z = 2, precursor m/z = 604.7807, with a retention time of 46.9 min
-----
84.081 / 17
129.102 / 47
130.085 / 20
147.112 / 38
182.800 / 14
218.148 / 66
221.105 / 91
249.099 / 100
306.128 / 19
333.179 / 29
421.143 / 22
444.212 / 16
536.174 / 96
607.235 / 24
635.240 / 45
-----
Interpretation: [Gln->pyro-Glu]-QHGDDVLQDAK [99%]
Mods: cyclisation to pyroglutamate on the N-terminus; Intensity explained: 91%; From protein: Uncharacterized protein (SPD_1928, A0A0H2ZMP5); Residues: 75-85; Protein's organism: Streptococcus pneumoniae; Measured neutral mass: 1207.547 Da
Interpreted peaks: y1 at 147.112 | y2 at 218.148 | y3 at 333.179 | b2 at 249.099 | b4 at 421.143 | b5 at 536.174 | b6 at 635.240 | y1-H2O at 129.102 | y1-NH3 at 130.085 | y4-NH3 at 444.212 | a2 at 221.105 | K-NH3 immonium at 84.081

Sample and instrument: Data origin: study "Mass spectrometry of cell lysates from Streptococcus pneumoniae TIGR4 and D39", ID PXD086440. The study covers Streptococcus pneumoniae TIGR4 and Streptococcus pneumoniae D39. Protease for the digest: trypsin. Mass spectrometer Q Exactive HF, fragmentation HCD.